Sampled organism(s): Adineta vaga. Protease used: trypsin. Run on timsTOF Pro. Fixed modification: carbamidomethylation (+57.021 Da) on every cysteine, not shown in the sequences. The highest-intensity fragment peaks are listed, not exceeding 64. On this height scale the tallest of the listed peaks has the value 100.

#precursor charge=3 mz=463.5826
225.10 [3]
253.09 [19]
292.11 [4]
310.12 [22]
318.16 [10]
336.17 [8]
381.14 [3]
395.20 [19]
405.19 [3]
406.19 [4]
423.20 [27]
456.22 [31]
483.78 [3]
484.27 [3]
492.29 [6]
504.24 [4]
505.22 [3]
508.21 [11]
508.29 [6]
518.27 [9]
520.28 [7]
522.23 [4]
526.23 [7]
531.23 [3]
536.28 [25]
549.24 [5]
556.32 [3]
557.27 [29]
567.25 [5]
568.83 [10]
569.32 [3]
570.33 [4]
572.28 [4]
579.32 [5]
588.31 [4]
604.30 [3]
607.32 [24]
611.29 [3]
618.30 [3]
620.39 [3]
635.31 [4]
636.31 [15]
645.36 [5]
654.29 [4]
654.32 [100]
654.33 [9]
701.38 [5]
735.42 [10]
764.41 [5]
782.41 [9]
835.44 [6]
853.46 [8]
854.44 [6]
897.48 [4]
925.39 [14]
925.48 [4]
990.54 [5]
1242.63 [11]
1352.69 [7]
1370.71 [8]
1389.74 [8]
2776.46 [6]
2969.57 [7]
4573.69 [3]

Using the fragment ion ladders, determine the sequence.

Since the precursor at m/z 463.5826 has charge 3+, its neutral mass is 1387.726 Da.

y ions, from the C-terminus, starting at water plus a proton (19.018):
y ion 456.22: +437.20 = an unassigned stretch
y ion 557.27: +101.05 = T
y ion 654.32: +97.05 = P
y ion 782.41: +128.09 = K
y ion 853.46: +71.05 = A
Beyond the last y ion, up to the whole peptide (MH+): 535.27 = an unassigned stretch

We read the b series from the N-terminus, starting from a proton (1.007):
b2 253.09: +252.08 = a gap (could be D + H, in either order)
b3 310.12: +57.03 = G
b4 423.20: +113.08 = L/I
b5 536.28: +113.08 = L/I
b6 607.32: +71.04 = A
b7 735.42: +128.10 = K
b ion 1242.63: +507.21 = an unassigned stretch
Difference between MH+ less water and the last b ion: 128.09 = K

Across the two ladders, b 1242.63 to the complement of y 456.22: 309.11 = an unassigned stretch

Sequence with mass gaps: [252.08 Da]GLLAKPT[309.11 Da]K. Read L as L or I.

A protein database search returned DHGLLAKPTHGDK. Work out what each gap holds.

DH weighs 252.086, for the gap of 252.08.
HGD weighs 309.107, for the gap of 309.11.
Calculated mass 1387.721 Da; observed 1387.726 Da.

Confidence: very strong, 99%
Fragment ions:
mz,ion
253.09,b2
292.11,b3-H2O
310.12,b3
395.20,a4
405.19,b4-H2O
423.20,b4
456.22,y4
483.78,y9^2
508.21,int(PTHGD)
508.29,a5
518.27,b5-H2O
536.28,b5
557.27,y5
568.83,y11^2
579.32,a6
607.32,b6
636.31,y6-H2O
654.32,y6
735.42,b7
764.41,y7-H2O
782.41,y7
835.44,y8-H2O
853.46,y8
1242.63,b12